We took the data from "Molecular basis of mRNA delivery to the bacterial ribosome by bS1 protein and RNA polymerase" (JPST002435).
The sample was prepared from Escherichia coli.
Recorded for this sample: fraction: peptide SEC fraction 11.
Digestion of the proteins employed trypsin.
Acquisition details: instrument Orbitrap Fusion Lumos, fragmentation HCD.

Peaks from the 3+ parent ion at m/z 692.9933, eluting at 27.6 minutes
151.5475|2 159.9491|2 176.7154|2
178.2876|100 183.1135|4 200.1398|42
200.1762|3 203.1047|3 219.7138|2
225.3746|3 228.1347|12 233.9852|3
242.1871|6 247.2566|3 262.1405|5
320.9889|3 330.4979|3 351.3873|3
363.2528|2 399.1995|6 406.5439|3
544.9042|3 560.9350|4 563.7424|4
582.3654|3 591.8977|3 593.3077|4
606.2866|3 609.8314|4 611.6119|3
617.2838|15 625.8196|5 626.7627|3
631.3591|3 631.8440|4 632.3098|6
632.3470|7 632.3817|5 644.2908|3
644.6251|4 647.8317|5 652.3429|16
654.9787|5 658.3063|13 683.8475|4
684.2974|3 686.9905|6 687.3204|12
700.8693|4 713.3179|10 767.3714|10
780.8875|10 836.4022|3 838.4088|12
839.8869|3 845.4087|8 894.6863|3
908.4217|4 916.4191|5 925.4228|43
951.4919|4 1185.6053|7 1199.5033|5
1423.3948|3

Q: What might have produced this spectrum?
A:
#1 NIC[+57.0215]EC[+57.0215]SKPHIAN[+0.9840]GPVHDK - 99%

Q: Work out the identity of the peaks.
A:
a2 200.1398
b2 228.1347
y2 262.1405
y3 399.1995
b9++ 563.7424
y11++ 593.3077
y16+++ 617.2838
y6 652.3429
y17+++ 654.9787
prec-H2O+++ 686.9905
prec-NH3+++ 687.3204
y13++ 700.8693
b12++ 713.3179
y7 767.3714
y14++ 780.8875
y15-H2O++ 836.4022
y8 838.4088
b15++ 839.8869
y15++ 845.4087
b16++ 908.4217
y16-H2O++ 916.4191
y16++ 925.4228
y9 951.4919
y11 1185.6053